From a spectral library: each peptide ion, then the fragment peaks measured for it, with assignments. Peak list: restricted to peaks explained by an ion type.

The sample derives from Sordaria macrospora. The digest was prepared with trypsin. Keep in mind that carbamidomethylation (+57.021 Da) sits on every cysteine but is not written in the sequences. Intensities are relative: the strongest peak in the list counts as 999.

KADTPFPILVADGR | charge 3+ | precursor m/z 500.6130
120.08 = 276 imm. F
175.12 = 165 y1
183.15 = 325 internal PI-CO
185.17 = 120 internal LV-CO
211.14 = 151 internal PI
213.16 = 53 internal LV
232.14 = 755 y2
347.17 = 121 y3
379.20 = 54 b7^2
398.21 = 55 b4-H2O
416.21 = 95 b4
418.20 = 443 y4
513.26 = 187 b5
517.27 = 666 y5
630.36 = 908 y6
642.32 = 138 b6-H2O
660.34 = 999 b6
743.44 = 162 y7
840.50 = 104 y8
842.47 = 72 a8
870.47 = 329 b8
983.55 = 48 b9
Estimated probability: 99%

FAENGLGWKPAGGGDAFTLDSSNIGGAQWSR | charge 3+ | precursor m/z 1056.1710
262.15 = 95 y2
348.16 = 43 b3
448.23 = 106 y3
455.19 = 68 internal PAGGGD
576.29 = 104 y4
615.27 = 28 b6-NH3
632.30 = 40 b6
647.32 = 43 y5
704.35 = 197 y6
744.34 = 27 y7-NH3
761.37 = 999 y7
857.40 = 29 b8-H2O
858.38 = 78 b8-NH3
874.45 = 217 y8
988.49 = 205 y9
1075.53 = 217 y10
1145.54 = 39 y11-NH3
1146.54 = 60 y23^2
1162.56 = 358 y11
1171.58 = 24 b11
1259.58 = 48 y12-H2O
1260.56 = 105 y12-NH3
1277.59 = 498 y12
1373.63 = 22 y13-NH3
1390.67 = 186 y13
1457.66 = 30 b15
1458.66 = 37 b15 iso1
1474.70 = 21 y29^2
1491.73 = 161 y14
1528.70 = 41 b16
1759.82 = 71 b18-NH3
2293.07 = 52 b23
Estimated probability: 99%